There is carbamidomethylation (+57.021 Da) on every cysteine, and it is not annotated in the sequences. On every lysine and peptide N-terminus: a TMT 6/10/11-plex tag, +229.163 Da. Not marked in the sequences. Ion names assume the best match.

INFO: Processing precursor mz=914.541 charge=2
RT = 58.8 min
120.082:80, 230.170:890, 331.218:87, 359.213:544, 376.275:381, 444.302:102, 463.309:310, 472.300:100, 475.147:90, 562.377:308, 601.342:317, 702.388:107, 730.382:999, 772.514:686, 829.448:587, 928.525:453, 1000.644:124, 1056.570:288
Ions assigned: [(230.170, "whole tag"), (331.218, "a1"), (359.213, "b1"), (376.275, "y1"), (444.302, "a2"), (463.309, "y2"), (472.300, "b2"), (562.377, "y3"), (601.342, "b3"), (702.388, "a4"), (730.382, "b4"), (772.514, "y5"), (829.448, "b5"), (928.525, "b6"), (1056.570, "b7")]
Putative peptide: ELEEVVQPIVSK, very strong, 99%
Theoretical neutral mass: 1827.0759 Da
From protein: Endoplasmic reticulum chaperone BIP (hspa5, Q7SZD3)

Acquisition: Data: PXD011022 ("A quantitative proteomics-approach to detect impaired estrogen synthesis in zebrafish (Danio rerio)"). Organism: Danio rerio. Conditions of this sample: material: testis; time: 21 days exposure. The proteins underwent trypsin digestion. The instrument was Q Exactive.